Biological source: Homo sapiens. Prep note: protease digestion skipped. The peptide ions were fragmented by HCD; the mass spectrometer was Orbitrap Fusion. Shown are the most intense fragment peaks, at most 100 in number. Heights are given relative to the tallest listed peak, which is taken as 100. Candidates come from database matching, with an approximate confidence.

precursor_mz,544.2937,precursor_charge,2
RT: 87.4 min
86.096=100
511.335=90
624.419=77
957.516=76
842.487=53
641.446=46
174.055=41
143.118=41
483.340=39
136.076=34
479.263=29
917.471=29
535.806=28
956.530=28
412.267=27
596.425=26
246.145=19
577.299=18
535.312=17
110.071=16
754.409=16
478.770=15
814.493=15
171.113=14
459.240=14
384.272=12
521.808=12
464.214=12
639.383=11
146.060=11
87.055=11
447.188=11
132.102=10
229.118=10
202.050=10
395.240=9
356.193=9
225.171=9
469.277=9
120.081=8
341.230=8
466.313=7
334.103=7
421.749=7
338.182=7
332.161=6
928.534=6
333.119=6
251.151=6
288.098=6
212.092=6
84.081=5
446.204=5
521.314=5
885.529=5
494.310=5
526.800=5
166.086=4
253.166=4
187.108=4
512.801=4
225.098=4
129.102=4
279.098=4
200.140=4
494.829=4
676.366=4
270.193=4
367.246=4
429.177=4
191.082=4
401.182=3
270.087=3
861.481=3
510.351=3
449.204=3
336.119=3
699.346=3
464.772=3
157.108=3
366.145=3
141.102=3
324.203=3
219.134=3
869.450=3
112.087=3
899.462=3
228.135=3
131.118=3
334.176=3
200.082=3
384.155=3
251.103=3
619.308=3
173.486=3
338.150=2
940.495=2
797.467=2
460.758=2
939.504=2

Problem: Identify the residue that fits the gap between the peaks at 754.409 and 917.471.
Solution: The observed gap, 163.062, agrees with the residue mass of tyrosine (Y), 163.063.

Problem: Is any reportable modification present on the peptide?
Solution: No, none.

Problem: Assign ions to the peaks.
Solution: 132.10 = y1 +I, 219.13 = y2 +S, 356.19 = y3 +H, 469.28 = y4 +L, 639.38 = y6 +GI, 754.41 = y7 +D, 917.47 = y8 +Y, 459.24 = y8++, 171.11 = b2 +GI, 334.18 = b3 +Y, 449.20 = b4 +D, 619.31 = b6 +GI, 869.45 = b8 +LH, 338.18 = y3-H2O, 899.46 = y8-H2O, 143.12 = a2, 336.12 = internal YDG, 86.10 = L/I immonium, 110.07 = H immonium, 136.08 = Y immonium

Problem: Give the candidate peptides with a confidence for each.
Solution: GIYDGILHSI (confidence 99%)

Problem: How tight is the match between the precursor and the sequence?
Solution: Error +1.7 ppm vs. calculated m/z 544.2928.

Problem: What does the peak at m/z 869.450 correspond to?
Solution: The signal at m/z 869.450 corresponds to b8, namely the first 8 residues (GIYDGILH), charge 1+.